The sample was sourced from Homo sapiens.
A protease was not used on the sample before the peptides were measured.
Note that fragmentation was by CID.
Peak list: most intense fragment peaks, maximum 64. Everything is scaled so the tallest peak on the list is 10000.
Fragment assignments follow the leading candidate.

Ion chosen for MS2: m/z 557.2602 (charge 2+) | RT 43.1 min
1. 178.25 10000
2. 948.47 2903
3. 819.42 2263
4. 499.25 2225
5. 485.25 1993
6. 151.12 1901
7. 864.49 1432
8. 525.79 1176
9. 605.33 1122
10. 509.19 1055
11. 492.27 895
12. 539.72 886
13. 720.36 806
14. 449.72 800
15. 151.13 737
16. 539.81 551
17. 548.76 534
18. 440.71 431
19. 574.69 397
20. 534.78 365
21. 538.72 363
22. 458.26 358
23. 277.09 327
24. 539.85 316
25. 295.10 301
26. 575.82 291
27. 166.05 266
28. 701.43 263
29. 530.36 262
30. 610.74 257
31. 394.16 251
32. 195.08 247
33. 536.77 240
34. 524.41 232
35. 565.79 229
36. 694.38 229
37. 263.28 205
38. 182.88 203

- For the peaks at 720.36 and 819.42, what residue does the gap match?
  Delta = 99.06; match: valine (V) (residue mass 99.07).

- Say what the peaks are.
  166.05 [y1], 295.10 [y2], 394.16 [y3], 509.19 [y4], 458.26 [b4], 605.33 [b5], 720.36 [b6], 819.42 [b7], 948.47 [b8], 277.09 [y2-H2O]

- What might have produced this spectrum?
  KLSEFDVEM[+15.9949] (99%)

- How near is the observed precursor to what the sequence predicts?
  The calculated value is m/z 557.2603, and the resulting error is -0.1 ppm.

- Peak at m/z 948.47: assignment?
  At m/z 948.47 the ion is b8, which denotes the first 8 residues (KLSEFDVE), charge 1+.

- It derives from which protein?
  Thimet oligopeptidase (THOP1, P52888), residues 104 to 112.

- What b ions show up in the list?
  b4, b5, b6, b7 and b8.